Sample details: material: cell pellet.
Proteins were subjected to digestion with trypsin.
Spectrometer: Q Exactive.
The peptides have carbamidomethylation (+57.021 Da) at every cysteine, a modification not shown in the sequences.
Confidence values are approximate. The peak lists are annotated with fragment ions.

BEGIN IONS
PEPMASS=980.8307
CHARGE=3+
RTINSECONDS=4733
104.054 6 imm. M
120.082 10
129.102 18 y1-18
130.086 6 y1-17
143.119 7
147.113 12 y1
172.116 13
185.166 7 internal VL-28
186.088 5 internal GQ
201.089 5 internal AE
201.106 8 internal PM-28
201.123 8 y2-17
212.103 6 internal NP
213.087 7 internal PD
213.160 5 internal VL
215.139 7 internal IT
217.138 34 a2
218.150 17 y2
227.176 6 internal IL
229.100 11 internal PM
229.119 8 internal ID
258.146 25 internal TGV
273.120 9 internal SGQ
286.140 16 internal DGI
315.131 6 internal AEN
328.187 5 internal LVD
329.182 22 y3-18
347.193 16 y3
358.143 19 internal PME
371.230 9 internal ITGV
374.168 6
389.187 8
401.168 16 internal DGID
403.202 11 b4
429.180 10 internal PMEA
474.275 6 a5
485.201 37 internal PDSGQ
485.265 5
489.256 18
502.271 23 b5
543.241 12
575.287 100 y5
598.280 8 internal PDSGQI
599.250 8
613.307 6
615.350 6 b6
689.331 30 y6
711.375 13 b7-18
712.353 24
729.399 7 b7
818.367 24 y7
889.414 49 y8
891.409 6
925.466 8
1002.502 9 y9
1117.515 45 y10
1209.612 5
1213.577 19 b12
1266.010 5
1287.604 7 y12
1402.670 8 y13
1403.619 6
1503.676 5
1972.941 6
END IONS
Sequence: MITGVLNPDSGQILVDGIDIAENPMEAK
Reliability: very strong
Mods: none
Molecular formula: C126H210N32O44S2
Precursor mass error: +2.8 ppm
Matched intensity: 82%
Bonds covered: 16 of 27
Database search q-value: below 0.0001
Observed mass: 2939.470 Da
Order taken from the database: M1-G4, P8-Q12, I13-V15, G17-I18, P24-M25